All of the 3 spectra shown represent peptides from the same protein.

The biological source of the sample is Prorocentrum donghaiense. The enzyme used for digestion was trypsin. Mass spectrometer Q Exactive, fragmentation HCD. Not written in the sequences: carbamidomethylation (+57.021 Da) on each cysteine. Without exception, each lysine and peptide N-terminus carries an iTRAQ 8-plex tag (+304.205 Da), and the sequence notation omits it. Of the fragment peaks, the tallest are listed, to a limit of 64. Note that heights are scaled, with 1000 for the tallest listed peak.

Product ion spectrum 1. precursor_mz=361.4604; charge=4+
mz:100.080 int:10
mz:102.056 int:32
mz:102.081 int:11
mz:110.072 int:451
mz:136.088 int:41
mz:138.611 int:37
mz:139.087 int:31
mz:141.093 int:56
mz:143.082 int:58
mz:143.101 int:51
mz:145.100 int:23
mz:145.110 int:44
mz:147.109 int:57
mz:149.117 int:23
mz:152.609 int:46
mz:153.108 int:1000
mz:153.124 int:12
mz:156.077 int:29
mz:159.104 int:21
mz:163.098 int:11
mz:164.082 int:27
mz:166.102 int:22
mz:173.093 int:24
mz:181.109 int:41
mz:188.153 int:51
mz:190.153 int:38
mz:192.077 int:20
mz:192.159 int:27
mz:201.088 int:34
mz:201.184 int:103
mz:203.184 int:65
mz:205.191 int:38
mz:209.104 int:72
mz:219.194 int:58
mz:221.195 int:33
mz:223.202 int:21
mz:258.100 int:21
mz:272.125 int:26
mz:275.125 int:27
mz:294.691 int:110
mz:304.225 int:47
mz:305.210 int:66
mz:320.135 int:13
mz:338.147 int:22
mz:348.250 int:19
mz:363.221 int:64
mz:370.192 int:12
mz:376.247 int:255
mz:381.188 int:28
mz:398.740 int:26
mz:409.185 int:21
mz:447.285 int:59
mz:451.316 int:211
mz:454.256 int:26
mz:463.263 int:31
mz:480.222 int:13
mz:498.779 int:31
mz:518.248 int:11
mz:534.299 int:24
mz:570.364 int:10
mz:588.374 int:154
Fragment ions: 451.32: y1 +K | 588.37: y2 +H | 294.69: y2++ | 363.22: y3++ +H | 398.74: y4++ +A | 463.26: y5++ +E | 498.78: y6++ +A | 534.30: y7++ +A | 376.25: b1 +A | 447.29: b2 +A | 570.36: y2-H2O | 454.26: y5-H2O++ | 348.25: a1 | 272.13: AAE internal | 320.14: EAH-H2O internal | 338.15: EAH internal | 409.19: AEAH internal | 102.06: imm E | 110.07: imm H | 305.21: intact tag
Peptide: AAAEAHHK (90%)

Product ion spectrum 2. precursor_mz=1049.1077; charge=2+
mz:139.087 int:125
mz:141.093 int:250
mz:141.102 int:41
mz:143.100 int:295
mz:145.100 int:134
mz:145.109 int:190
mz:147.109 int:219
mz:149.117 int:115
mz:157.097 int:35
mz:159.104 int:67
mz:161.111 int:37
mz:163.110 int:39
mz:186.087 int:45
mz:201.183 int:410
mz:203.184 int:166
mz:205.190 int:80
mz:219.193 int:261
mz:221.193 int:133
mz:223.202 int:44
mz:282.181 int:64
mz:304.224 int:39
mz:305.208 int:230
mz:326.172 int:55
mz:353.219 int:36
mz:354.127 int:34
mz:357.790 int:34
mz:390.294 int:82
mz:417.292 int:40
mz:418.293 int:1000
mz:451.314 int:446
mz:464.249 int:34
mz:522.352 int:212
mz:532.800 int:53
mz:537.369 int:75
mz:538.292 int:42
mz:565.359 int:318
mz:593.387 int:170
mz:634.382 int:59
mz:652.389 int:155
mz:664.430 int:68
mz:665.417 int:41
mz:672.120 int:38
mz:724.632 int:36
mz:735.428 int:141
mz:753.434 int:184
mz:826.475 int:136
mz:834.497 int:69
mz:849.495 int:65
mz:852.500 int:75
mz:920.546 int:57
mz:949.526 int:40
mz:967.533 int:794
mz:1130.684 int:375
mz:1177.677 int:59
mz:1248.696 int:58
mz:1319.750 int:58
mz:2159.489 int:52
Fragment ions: 451.31: y1 +K | 522.35: y2 +A | 593.39: y3 +A | 664.43: y4 +A | 849.50: y6 +AN | 920.55: y7 +A | 1130.68: y9 +PL | 418.29: b1 +L | 565.36: b2 +F | 652.39: b3 +S | 753.43: b4 +T | 852.50: b5 +V | 967.53: b6 +D | 1177.68: b8 +PL | 1248.70: b9 +A | 1319.75: b10 +A | 634.38: b3-H2O | 735.43: b4-H2O | 834.50: b5-H2O | 949.53: b6-H2O | 390.29: a1 | 537.37: a2 | 186.09: AN internal | 282.18: PLA internal | 538.29: PLAANA internal | 305.21: intact tag
Peptide: LFSTVDPLAANAAAK (99%)

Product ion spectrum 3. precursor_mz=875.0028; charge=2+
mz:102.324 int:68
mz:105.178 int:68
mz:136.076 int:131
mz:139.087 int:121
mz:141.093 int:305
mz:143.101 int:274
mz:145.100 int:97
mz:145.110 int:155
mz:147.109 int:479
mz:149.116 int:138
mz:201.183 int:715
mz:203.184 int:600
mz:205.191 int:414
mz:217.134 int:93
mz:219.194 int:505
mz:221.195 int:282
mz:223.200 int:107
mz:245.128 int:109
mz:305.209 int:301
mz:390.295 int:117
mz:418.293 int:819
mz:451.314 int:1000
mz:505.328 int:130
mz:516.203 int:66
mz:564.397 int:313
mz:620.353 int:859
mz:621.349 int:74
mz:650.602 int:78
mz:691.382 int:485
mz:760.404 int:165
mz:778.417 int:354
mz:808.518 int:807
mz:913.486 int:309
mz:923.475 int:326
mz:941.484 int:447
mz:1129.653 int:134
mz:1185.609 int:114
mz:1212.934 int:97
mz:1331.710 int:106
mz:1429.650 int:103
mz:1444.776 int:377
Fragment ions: 451.31: y1 +K | 564.40: y2 +L | 808.52: y4 +PF | 1129.65: y7 +ASY | 1331.71: y9 +SD | 418.29: b1 +L | 505.33: b2 +S | 620.35: b3 +D | 691.38: b4 +A | 778.42: b5 +S | 941.48: b6 +Y | 1185.61: b8 +PF | 760.40: b5-H2O | 923.48: b6-H2O | 390.30: a1 | 913.49: a6 | 217.13: PF-CO internal | 245.13: PF internal | 136.08: imm Y | 305.21: intact tag
Peptide: LSDASYPFLK (99%)

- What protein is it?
  Peridinin-chlorophyll a-binding protein (PCP, A0A2U8YM09).

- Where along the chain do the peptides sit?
  AAAEAHHK (114-121), LSDASYPFLK (226-235), LFSTVDPLAANAAAK (338-352).

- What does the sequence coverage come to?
  9% (33 of 365 residues).